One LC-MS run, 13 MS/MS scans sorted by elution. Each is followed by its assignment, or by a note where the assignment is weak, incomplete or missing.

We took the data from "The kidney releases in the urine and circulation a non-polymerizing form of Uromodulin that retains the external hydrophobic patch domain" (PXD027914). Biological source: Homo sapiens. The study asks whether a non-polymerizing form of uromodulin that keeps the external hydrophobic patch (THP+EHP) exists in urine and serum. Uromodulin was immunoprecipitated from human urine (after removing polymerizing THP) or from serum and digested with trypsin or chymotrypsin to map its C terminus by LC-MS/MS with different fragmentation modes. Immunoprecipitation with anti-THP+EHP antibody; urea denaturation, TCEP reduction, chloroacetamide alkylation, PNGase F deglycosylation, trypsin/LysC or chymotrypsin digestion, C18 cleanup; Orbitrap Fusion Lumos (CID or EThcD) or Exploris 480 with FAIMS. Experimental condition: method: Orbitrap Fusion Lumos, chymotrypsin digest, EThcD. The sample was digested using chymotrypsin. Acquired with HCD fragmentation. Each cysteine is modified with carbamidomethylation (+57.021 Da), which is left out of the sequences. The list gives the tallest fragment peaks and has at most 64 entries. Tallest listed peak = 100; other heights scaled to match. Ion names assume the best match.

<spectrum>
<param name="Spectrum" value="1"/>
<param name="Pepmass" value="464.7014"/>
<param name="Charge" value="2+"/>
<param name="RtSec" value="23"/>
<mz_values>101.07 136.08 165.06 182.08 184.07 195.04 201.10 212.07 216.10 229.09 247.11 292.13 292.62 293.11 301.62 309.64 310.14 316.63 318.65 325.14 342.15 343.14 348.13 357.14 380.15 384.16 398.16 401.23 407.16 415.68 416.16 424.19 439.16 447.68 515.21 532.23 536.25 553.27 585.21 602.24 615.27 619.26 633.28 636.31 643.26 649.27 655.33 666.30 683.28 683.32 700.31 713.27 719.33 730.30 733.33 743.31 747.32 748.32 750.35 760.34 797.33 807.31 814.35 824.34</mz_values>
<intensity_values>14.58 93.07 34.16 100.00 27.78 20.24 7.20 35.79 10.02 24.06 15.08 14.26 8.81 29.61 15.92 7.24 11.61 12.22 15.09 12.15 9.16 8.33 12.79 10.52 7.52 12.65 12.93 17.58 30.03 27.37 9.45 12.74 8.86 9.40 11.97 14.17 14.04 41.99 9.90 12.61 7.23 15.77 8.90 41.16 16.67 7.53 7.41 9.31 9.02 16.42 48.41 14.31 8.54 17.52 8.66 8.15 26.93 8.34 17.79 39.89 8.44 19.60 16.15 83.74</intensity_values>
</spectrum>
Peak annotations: y1 +Y (182.08), y4 +RSQ (553.27), y5 +M(+15.99) (700.31), y6 +N (814.35), b2 +NN (229.09), b4 +M(+15.99)R (532.23), b5 +S (619.26), b6 +Q (747.32), y2-H2O (292.13), y2-NH3 (293.11), y3-NH3 (380.15), y4-NH3 (536.25), y5-CH4SO (636.31), y5-NH3 (683.28), y5-NH3++ (342.15), y6-CH4SO (750.35), y6-NH3 (797.33), b2-NH3 (212.07), b4-NH3 (515.21), b5-NH3 (602.24), b5-NH3++ (301.62), b6-CH4SO (683.32), b6-NH3 (730.30), a2 (201.10), a3 (348.13), a6 (719.33), int SQ (216.10), imm(Q) (101.07), imm(Y) (136.08)
Putative peptide: NNM(+15.99)RSQY (0.99)
Modifications: oxidation on M3
Matched intensity: 55%
Taxon: Homo sapiens

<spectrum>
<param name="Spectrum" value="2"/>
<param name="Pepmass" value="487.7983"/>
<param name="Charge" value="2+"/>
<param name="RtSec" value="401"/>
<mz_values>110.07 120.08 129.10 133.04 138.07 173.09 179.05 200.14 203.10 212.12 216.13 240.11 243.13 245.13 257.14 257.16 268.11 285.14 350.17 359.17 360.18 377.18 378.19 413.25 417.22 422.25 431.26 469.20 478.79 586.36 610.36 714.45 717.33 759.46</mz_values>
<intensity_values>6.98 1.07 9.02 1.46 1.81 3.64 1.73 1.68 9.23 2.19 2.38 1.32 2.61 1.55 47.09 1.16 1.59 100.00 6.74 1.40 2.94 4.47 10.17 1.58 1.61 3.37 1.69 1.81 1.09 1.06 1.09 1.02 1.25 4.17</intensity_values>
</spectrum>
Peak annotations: y6 (759.46), b2 +SK (216.13), b5 +KEL (586.36), b6 +K (714.45), b7++ +E (422.25), y2-H2O (243.13), b7-H2O++ (413.25), parent-H2O++ (478.79)
Putative peptide: SKKELKEL (0.75)

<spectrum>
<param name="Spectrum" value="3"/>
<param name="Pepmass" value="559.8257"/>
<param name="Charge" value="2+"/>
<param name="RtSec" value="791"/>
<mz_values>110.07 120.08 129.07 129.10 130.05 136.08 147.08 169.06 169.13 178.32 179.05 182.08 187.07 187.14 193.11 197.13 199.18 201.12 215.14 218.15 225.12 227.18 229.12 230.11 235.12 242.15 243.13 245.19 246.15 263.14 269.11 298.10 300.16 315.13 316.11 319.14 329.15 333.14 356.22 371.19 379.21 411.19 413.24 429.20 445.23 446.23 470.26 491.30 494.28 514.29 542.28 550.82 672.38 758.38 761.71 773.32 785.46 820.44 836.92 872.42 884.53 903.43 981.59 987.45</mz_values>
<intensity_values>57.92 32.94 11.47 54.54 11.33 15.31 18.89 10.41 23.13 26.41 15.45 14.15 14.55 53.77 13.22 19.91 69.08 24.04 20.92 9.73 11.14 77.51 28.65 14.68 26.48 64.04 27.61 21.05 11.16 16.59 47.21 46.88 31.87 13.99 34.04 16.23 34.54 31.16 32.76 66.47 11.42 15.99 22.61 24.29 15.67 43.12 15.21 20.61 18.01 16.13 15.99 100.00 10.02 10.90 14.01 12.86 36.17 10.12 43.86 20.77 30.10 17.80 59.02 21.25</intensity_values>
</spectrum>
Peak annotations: y5 (672.38), y6 +L (785.46), y7 +V (884.53), y8 +P (981.59), y8++ (491.30), b2 +HP (235.12), b8++ (494.28), y2-H2O (242.15), y2-NH3 (243.13), y3-NH3 (371.19), parent-H2O++ (550.82), imm(H) (110.07)
Putative peptide: HPVLQRQQL (0.95)
Modifications: none
Matched intensity: 29%
Taxon: Homo sapiens

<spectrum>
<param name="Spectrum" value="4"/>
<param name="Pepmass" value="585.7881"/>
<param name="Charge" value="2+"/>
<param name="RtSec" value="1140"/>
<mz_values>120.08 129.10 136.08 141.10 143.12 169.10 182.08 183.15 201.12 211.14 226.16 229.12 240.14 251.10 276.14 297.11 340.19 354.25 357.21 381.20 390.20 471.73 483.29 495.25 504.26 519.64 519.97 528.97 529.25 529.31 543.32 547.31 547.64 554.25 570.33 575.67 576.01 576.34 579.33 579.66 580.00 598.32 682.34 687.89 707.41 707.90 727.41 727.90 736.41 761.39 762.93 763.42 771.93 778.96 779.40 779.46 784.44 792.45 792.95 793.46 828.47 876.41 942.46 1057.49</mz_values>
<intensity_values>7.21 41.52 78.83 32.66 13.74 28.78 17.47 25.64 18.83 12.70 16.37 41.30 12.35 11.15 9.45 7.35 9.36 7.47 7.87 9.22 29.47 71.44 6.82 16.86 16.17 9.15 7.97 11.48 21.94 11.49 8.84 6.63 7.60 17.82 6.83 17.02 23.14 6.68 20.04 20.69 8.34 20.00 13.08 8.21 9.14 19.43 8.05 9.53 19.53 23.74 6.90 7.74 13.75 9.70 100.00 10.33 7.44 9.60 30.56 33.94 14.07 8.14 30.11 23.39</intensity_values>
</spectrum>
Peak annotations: y1 +Y (182.08), y2 +D (297.11), y4 +KE (554.25), y5 +K (682.34), y6 +P (779.40), y6++ (390.20), y7 +Y (942.46), y7++ (471.73), y8 +D (1057.49), y8++ (529.25), b2 +ID (229.12), b8++ (495.25), y6-H2O (761.39), y6-H2O++ (381.20), a2 (201.12), int PK (226.16), int PKK (354.25), int PKKE (483.29), int PKKED (598.32), imm(Y) (136.08)
Putative peptide: IDYPKKEDY (0.98)
Modifications: none
Matched intensity: 48%
Taxon: Homo sapiens

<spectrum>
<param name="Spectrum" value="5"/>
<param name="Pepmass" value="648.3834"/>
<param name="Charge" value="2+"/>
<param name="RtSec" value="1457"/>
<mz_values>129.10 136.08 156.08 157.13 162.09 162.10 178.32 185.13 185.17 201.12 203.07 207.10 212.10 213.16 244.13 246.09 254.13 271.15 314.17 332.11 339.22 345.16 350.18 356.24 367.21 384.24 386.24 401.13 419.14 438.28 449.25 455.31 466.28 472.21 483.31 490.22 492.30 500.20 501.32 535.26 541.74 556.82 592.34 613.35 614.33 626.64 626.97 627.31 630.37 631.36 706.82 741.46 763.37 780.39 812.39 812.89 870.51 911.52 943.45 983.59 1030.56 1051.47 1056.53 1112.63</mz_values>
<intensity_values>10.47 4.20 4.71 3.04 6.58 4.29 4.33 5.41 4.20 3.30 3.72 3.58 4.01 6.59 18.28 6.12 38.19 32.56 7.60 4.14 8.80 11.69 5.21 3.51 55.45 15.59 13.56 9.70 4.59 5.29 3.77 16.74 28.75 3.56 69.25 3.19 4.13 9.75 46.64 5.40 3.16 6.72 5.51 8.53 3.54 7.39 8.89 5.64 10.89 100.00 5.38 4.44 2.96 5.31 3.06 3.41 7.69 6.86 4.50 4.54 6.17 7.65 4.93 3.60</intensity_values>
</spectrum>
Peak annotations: none made
Putative peptide: unassigned

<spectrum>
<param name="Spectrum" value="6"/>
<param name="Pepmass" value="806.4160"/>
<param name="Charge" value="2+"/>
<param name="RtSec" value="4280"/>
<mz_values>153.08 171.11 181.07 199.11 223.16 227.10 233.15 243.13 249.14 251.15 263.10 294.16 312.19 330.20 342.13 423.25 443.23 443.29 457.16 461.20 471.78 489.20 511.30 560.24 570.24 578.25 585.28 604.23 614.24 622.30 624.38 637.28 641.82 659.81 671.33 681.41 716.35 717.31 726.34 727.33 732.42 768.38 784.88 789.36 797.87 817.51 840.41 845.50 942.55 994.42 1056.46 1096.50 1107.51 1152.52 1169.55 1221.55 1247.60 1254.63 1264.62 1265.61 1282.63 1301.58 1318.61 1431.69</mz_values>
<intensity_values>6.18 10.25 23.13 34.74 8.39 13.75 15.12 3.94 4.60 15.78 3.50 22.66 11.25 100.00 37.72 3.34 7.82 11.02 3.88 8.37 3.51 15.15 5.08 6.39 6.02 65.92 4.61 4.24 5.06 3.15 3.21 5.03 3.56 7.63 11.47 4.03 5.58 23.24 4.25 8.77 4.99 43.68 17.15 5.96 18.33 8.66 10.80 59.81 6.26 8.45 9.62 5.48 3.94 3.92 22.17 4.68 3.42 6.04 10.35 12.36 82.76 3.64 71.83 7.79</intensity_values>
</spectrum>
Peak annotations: y2 +TL (233.15), y3 +P (330.20), y4 +L (443.29), b4 (443.23), b7 +PGE (726.34), b10 +NSE (1056.46), b11 +I (1169.55), b11++ (585.28), b12 +L (1282.63), b12++ (641.82), y3-H2O (312.19), b11-NH3 (1152.52), b12-H2O (1264.62), b12-NH3 (1265.61), a12 (1254.63), int PGENSE (614.24)
Putative peptide: GKQEPGENSEILPTL (0.90)
Modifications: none
Matched intensity: 32%
Taxon: Homo sapiens

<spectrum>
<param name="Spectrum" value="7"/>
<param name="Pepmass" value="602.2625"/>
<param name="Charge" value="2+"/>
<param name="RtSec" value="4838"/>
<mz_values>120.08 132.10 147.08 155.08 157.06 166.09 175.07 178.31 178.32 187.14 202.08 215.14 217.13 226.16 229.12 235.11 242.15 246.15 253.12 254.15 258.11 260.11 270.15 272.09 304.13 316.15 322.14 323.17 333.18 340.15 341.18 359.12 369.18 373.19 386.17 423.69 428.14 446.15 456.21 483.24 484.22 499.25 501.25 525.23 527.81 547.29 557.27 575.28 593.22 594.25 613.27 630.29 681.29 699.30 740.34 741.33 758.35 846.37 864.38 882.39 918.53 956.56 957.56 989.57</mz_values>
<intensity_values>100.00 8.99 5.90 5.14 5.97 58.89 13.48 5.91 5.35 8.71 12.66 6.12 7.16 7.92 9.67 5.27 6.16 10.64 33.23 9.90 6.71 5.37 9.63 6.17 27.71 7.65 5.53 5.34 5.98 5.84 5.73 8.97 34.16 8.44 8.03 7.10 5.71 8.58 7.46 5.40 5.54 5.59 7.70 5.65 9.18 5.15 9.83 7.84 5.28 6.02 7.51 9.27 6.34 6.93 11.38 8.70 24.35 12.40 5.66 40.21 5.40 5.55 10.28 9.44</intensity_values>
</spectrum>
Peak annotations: y1 +F (166.09), y2 +S (253.12), y3 +S (340.15), y9 (882.39), b2 +SS (175.07), b3 +F (322.14), b6 +PGV (575.28), b9 +DSS (864.38), y2-H2O (235.11), b2-H2O (157.06), b3-H2O (304.13), b6-H2O (557.27), b9-H2O (846.37), a2 (147.08), a6 (547.29), int PG (155.08), int PGV (254.15), int PGVD (369.18), int PGVDS (456.21), imm(F) (120.08)
Putative peptide: SSFPGVDSSSSF (0.98)
Modifications: none
Matched intensity: 54%
Taxon: Homo sapiens

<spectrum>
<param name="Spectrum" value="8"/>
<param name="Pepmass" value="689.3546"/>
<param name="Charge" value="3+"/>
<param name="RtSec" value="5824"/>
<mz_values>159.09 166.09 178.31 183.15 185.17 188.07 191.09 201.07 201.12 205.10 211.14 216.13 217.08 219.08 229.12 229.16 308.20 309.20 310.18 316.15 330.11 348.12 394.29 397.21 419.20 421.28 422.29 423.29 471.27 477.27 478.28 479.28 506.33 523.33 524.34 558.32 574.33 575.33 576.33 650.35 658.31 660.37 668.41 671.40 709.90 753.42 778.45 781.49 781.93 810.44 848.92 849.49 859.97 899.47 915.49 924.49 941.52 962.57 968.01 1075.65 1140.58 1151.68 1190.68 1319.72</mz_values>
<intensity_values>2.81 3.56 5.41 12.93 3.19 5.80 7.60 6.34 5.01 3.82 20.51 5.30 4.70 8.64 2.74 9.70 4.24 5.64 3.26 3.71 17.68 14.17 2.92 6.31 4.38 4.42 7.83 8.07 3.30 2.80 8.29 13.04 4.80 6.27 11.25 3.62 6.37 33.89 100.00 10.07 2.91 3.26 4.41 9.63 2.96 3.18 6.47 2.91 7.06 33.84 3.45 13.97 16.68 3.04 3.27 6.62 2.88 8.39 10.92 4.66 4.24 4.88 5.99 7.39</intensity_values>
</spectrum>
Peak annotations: none made
Putative peptide: no peptide assigned

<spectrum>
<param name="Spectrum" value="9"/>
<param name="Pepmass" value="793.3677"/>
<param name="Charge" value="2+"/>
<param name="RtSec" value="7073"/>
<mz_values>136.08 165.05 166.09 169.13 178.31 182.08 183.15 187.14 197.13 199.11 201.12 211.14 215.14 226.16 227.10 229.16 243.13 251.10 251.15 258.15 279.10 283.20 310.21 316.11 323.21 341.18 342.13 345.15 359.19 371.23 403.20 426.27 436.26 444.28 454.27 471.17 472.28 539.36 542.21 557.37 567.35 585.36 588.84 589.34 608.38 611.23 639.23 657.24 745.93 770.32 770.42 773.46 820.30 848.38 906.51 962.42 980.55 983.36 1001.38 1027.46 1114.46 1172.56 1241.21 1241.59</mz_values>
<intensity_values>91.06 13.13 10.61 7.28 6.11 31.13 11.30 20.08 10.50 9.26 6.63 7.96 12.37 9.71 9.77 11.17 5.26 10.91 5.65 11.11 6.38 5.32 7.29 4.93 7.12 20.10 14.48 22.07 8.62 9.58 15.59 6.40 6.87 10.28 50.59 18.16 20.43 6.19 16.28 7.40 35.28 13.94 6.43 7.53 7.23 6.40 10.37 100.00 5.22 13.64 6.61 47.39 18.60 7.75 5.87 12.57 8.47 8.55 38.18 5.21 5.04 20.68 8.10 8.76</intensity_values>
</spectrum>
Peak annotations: none made
Putative peptide: none found

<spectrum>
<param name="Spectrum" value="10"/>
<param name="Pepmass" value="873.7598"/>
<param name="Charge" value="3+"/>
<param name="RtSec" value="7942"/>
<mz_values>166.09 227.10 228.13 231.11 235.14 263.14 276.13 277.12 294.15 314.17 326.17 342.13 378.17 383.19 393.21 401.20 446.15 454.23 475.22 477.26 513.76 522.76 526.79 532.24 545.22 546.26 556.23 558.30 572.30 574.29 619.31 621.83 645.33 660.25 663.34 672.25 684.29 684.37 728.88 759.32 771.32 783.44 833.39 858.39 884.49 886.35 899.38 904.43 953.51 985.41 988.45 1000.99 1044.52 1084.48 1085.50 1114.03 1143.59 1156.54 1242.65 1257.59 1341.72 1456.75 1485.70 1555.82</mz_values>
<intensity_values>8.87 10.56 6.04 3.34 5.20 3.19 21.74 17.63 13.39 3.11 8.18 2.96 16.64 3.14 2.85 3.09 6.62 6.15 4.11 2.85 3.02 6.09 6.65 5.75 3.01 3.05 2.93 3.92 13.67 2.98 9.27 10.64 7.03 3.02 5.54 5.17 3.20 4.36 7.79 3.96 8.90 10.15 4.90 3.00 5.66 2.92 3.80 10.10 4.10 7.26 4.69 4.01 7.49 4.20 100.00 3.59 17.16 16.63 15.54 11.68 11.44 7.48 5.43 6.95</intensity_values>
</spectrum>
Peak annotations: none made
Putative peptide: unidentified

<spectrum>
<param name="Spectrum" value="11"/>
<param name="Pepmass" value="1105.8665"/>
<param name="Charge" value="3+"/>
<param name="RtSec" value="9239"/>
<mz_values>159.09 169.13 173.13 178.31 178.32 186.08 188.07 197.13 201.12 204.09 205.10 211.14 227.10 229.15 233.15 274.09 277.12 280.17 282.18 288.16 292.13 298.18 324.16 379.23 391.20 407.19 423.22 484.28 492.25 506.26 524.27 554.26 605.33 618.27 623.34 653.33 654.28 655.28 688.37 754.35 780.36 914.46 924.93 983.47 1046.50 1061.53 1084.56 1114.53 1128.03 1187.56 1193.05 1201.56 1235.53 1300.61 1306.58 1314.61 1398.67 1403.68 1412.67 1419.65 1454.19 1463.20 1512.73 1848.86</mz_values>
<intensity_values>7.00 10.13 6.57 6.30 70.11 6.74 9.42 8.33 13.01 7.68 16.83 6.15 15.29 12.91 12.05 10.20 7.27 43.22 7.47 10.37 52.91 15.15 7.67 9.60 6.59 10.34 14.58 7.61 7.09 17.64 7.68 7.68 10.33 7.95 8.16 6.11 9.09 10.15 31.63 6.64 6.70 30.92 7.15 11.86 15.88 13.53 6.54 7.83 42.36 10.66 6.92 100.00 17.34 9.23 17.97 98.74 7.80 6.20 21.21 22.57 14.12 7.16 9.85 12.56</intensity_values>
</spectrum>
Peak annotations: y1 +W (205.10), y2 +S (292.13), y3 +V (391.20), y4 +T (492.25), y6 +PV (688.37), y8 +PE (914.46), y9 +F (1061.53), b12 (1235.53), b12++ (618.27), b13 +A (1306.58), b14 +L (1419.65), b18 (1848.86), b18++ (924.93), b20++ +KD (1046.50), b21++ +Y (1128.03), b22++ +F (1201.56), b24++ +PE (1314.61), b26++ +PV (1412.67), b27++ +T (1463.20), b28++ +V (1512.73), b22-NH3++ (1193.05), b27-H2O++ (1454.19), int PV-CO (169.13), int VT-CO (173.13), int PV (197.13), int VT (201.12), int PE (227.10), int PVT-H2O (280.17), int TVS (288.16), int PVT (298.18), int PEP (324.16), int KDY (407.19), int PEPV (423.22), int PVTVS (484.28), int VKDY (506.26), int PEPVT (524.27), int KDYF (554.26), int PEPVTV (623.34), imm(W) (159.09)
Putative peptide: APCSRSTSESTAALGCLVKDYFPEPVTVSW (0.90)
Modifications: only the fixed ones
Matched intensity: 74%

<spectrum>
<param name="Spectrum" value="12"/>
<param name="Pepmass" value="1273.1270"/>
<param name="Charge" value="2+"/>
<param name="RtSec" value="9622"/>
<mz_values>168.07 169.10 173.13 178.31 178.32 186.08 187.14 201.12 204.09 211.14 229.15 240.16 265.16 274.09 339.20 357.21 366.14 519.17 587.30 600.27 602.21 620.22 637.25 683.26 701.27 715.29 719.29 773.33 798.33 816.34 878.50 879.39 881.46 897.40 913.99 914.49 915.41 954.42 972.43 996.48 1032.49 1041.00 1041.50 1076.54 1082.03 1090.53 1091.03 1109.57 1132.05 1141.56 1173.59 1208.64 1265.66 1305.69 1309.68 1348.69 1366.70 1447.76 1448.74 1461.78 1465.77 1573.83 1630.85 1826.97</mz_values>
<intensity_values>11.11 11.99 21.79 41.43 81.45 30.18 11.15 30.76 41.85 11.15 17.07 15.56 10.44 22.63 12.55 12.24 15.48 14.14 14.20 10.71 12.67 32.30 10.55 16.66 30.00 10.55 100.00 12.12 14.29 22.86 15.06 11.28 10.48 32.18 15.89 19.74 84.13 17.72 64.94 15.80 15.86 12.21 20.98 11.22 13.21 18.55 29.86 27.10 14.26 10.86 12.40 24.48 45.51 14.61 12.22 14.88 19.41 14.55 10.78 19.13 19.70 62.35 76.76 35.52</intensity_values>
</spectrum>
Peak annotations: y2 +VF (265.16), y8 (878.50), y14 (1573.83), y15 +G (1630.85), y17 +PV (1826.97), y17++ (913.99), b2 +VT (201.12), b8 (719.29), b9 +P (816.34), b10 +V (915.41), b11 +G (972.43), b21++ (1041.00), b22++ +V (1090.53), b8-H2O (701.27), b9-H2O (798.33), b10-H2O (897.40), b11-H2O (954.42), b21-NH3++ (1032.49), b22-NH3++ (1082.03), b23-H2O++ (1132.05), a2 (173.13), int LKD (357.21), y17++ 13C (914.49), b21++ 13C (1041.50), b22++ 13C (1091.03)
Putative peptide: VTDGGSSDPVGPPMQELKDLGVTVF (0.90)
Modifications: none
Matched intensity: 51%
Taxon: Homo sapiens

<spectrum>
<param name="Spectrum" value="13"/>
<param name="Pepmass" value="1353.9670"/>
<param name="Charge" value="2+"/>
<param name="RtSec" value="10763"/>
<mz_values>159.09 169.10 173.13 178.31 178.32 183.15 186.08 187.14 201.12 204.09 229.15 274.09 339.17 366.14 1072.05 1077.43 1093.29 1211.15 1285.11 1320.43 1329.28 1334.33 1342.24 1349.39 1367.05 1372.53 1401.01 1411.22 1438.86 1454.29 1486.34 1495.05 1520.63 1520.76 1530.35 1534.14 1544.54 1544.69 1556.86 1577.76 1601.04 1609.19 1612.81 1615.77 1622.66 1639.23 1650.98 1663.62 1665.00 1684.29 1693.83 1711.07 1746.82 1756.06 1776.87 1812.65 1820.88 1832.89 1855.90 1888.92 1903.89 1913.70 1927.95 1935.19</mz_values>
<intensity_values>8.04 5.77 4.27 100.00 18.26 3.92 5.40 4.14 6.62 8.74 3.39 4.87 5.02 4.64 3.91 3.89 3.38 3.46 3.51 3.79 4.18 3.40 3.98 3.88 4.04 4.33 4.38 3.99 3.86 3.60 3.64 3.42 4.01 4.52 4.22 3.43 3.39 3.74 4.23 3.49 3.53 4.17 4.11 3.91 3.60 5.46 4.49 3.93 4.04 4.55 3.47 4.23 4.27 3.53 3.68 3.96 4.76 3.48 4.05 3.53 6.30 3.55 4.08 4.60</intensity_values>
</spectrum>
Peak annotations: none made
Putative peptide: unassigned